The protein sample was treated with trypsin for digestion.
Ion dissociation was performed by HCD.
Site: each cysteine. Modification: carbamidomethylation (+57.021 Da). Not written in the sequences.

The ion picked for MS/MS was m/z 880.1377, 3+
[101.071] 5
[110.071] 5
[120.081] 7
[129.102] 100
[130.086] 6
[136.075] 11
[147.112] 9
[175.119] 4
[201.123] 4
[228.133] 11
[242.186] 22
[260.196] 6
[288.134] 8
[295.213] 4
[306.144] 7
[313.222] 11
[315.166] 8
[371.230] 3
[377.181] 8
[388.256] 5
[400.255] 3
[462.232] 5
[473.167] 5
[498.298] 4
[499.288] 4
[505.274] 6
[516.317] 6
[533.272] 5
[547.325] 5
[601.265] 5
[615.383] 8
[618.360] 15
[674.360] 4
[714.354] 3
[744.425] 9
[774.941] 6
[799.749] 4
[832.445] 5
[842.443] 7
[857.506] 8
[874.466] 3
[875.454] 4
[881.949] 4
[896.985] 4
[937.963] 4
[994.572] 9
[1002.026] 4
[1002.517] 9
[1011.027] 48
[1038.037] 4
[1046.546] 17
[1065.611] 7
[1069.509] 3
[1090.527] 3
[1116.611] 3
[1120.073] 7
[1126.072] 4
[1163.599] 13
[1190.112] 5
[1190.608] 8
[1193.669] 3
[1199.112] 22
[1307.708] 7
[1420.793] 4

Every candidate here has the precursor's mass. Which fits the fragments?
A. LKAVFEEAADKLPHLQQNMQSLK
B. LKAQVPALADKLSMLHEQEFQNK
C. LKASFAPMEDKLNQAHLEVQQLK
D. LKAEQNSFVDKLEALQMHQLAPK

Option C, LKASFAPMEDKLNQAHLEVQQLK. A count of matched b and y ions gives 7 for A, 5 for B, 27 for C and 5 for D.

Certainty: high
Labelled peaks: [(101.071, "immonium Q"), (110.071, "immonium H"), (120.081, "immonium F"), (129.102, "y1-H2O"), (130.086, "y1-NH3"), (147.112, "y1"), (228.133, "int. LN"), (242.186, "b2"), (260.196, "y2"), (288.134, "int. ASF-H2O"), (295.213, "b3-H2O"), (306.144, "int. ASF"), (313.222, "b3"), (371.230, "y3-NH3"), (377.181, "int. ASFA"), (388.256, "y3"), (400.255, "b4"), (473.167, "int. PMED"), (499.288, "y4-NH3"), (516.317, "y4"), (547.325, "b5"), (601.265, "int. PMEDK"), (615.383, "y5"), (618.360, "b6"), (744.425, "y6"), (774.941, "y13 2+"), (799.749, "y21 3+"), (842.443, "y22 3+"), (857.506, "y7"), (874.466, "prec-NH3 3+"), (896.985, "y15 2+"), (994.572, "y8"), (1002.026, "y17-H2O 2+"), (1002.517, "y17-NH3 2+"), (1011.027, "y17 2+"), (1038.037, "y18-NH3 2+"), (1046.546, "y18 2+"), (1065.611, "y9"), (1090.527, "b10"), (1120.073, "y19 2+"), (1126.072, "b20 2+"), (1163.599, "y20 2+"), (1190.112, "b21 2+"), (1190.608, "y21-NH3 2+"), (1193.669, "y10"), (1199.112, "y21 2+"), (1307.708, "y11"), (1420.793, "y12")]